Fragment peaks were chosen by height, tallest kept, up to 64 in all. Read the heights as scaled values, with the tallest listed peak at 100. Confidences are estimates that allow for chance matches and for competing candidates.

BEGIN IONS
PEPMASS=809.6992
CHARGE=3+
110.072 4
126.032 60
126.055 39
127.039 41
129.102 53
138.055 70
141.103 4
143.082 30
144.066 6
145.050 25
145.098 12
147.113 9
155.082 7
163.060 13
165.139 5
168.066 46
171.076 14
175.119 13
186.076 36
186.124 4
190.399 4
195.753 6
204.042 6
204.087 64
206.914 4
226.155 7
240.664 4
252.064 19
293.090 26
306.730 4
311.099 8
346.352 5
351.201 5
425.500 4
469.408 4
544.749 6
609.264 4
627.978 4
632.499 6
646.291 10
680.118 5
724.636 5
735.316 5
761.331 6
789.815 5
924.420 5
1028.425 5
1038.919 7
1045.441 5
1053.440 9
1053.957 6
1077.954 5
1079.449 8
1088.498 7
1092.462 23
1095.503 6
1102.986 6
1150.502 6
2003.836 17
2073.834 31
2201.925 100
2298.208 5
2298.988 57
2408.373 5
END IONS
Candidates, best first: not identified

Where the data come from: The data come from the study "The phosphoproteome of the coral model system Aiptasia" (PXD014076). Material from Exaiptasia diaphana was analysed. The sample: material: whole anemones; extract: TiO2 phosphopeptide enrichment after high pH fractionation. The digest was prepared with trypsin. The software merged each recognised isotope cluster into one peak at charge 1.